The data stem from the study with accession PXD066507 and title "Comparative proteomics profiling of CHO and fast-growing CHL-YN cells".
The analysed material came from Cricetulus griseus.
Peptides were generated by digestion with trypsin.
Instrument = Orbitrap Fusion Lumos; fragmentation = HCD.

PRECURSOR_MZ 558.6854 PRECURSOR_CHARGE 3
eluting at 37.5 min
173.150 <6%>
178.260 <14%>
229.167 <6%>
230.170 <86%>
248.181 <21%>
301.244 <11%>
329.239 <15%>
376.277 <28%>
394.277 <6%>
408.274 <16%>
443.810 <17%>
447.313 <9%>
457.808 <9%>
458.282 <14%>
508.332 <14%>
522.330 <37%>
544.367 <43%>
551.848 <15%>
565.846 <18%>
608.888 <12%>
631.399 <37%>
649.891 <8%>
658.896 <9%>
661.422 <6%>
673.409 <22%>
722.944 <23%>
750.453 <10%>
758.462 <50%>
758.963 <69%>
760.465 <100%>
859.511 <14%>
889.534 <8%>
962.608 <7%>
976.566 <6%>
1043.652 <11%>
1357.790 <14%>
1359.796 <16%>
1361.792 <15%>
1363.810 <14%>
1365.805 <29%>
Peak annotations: 230.170 cleaved tag, 544.367 y3, 522.330 b5^2, 631.399 y4, 376.277 y1, 673.409 y8^2, 565.846 b6^2, 408.274 b3^2, 329.239 b1, 458.282 b2, 859.511 y6, 608.888 y7^2, 301.244 a1, 1043.652 b5, 447.313 y2, 457.808 b4^2, 649.891 b8^2
Interpretation: (+229.16)-VEK(+229.16)VESPAK(+229.16)
Estimated probability: 0.99
Alternative assignments: none found
Formula: C67[13C]12H135N14[15N]3O21; Calculated mass: 1673.0332 Da; Precursor error: +0.7 ppm; Matched intensity: 45%; Precursor neutral mass: 1673.034 Da; Order taken from the database: none